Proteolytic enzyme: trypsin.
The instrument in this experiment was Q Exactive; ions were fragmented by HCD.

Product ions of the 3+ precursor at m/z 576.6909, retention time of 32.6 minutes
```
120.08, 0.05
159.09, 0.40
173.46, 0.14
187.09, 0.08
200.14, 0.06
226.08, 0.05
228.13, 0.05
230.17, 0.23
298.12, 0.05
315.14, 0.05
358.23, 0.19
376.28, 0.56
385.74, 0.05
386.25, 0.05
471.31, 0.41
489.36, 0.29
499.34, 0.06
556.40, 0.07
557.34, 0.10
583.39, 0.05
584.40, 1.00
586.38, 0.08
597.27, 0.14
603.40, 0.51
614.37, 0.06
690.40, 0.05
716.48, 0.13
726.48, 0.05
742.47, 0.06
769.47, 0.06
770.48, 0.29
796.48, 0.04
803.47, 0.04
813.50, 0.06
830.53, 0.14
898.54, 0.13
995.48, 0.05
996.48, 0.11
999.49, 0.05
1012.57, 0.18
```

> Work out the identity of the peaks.
376.28,y1 +K(+229.16)
489.36,y2 +I
603.40,y3 +N
716.48,y4 +L
830.53,y5 +N
358.23,b1 +(+229.16)-Q
471.31,b2 +L
584.40,b3 +L
770.48,b4 +W
898.54,b5 +Q
1012.57,b6 +N
586.38,y3-NH3
813.50,y5-NH3
556.40,a3
200.14,internal NL-CO
228.13,internal NL
315.14,internal WQ
159.09,immonium W
230.17,cleaved tag

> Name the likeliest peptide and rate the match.
1. (+229.16)-QLLWQNLNIK(+229.16)	0.99

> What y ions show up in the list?
y1, y2, y3, y4 and y5.

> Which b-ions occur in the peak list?
b1, b2, b3, b4, b5 and b6.

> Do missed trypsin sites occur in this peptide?
None present.